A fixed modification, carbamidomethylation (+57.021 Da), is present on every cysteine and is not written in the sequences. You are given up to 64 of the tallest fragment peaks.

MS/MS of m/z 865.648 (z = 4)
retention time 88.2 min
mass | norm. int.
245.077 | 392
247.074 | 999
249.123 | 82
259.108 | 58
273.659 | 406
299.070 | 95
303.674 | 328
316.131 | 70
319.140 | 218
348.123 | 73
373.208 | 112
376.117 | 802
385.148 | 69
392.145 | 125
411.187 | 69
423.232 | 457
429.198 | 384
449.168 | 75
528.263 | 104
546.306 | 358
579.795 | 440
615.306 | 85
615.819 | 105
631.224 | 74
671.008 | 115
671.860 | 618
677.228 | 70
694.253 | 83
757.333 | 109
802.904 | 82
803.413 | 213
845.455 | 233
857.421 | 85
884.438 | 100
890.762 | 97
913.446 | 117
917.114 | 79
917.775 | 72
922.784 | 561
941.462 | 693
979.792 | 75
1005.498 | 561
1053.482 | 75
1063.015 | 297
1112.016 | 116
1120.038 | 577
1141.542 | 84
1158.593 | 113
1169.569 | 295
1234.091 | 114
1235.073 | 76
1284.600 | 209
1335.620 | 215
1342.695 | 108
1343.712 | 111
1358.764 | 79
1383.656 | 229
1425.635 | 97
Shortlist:
* MDEFGNPTTEVNDKGGYFDLAPTDLADNTRR | 99%
Modified residues: none; Chemical formula: C147H223N41O54S; Calculated monoisotopic mass: 3458.5685 Da; Intensity explained: 79%; Backbone bonds with an ion: 18 of 30; Protein: Glutamine synthetase (glnA, A0AAX1K149)
Peak labels:
245.077,internal DE
247.074,b(2)
273.659,y(4)²⁺
319.140,internal FGN
348.123,a(3)
376.117,b(3)
392.145,internal DEF
423.232,y(7)²⁺
429.198,internal PTTE
449.168,internal DEFG
528.263,internal PTTEV
546.306,y(4)
579.795,y(10)²⁺
615.306,y(11)²⁺
671.860,y(12)²⁺
677.228,b(6)-NH3
694.253,b(6)
802.904,y(14)²⁺
845.455,y(7)
884.438,y(15)²⁺
922.784,y(25)³⁺
941.462,y(17)²⁺
979.792,y(27)³⁺
1005.498,y(18)²⁺
1063.015,y(19)²⁺
1120.038,y(20)²⁺
1141.542,y(10)-NH3
1158.593,y(10)
1169.569,y(21)²⁺
1234.091,y(22)²⁺
1284.600,y(23)²⁺
1342.695,y(12)
1383.656,y(25)²⁺

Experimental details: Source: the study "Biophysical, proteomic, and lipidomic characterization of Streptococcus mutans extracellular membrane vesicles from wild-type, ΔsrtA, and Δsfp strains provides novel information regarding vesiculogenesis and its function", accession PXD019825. Sample organism: Streptococcus mutans serotype C. The sample: material: cytoplasmic membrane; medium: Terleckyj defined medium; genotype: wild type. Protein digestion was performed with trypsin. Instrument of acquisition: Q Exactive HF.